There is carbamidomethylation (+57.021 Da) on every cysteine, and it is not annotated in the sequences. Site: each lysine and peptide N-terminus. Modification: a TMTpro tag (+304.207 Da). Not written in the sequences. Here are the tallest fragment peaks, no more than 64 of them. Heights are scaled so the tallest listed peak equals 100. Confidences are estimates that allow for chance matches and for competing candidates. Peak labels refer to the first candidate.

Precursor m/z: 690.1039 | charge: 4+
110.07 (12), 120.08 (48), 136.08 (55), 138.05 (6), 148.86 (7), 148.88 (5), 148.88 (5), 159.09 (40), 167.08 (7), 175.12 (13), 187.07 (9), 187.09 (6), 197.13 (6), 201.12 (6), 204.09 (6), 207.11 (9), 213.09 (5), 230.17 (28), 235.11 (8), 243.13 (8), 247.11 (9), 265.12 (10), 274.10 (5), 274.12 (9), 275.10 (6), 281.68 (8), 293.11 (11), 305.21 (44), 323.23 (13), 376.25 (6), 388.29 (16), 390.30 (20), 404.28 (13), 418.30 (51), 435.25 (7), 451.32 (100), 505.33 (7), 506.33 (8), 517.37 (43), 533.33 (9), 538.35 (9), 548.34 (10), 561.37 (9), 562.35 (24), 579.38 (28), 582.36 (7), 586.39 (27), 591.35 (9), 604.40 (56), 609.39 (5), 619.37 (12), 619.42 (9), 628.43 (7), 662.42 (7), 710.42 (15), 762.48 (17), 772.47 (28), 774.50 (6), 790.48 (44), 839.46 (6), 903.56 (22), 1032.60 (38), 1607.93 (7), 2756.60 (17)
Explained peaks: y1 +K = 451.32, y2 +Q = 579.38, y3 +M = 710.42, y4 +E = 839.46, b1 +I = 418.30, b2 +V = 517.37, b3 +S = 604.40, b4 +W = 790.48, b5 +L = 903.56, b6 +E = 1032.60, y2-H2O = 561.37, y2-NH3 = 562.35, y2-NH3²⁺ = 281.68, b3-H2O = 586.39, b4-H2O = 772.47, a1 = 390.30, a4 = 762.48, int. GE = 187.07, int. SF-CO = 207.11, int. SF = 235.11, int. LE = 243.13, int. EY-CO = 265.12, int. SGE = 274.10, int. SW = 274.12, int. EY-H2O = 275.10, int. EY = 293.11, Imm-F = 120.08, Imm-Y = 136.08, Imm-W = 159.09, whole tag = 305.21
Best candidate: IVSWLEYESSFSGEEMQK
Match confidence: 99%
Close rivals: none close
Bonds covered: 10 of 17; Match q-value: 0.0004; From protein: Peptidyl-prolyl cis-trans isomerase FKBP4 (Fkbp4, P30416); Location: 296-313; Organism: Mus musculus; Measured neutral mass: 2756.386 Da; Order not fixed by the main ion series: Y7-E14

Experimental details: The sample originates from Mus musculus. Sample details: material: chondrocytes; extract: total protein (unenriched); fraction: 07. Proteolysis: trypsin. Tandem mass spectra were obtained on Orbitrap Fusion Lumos.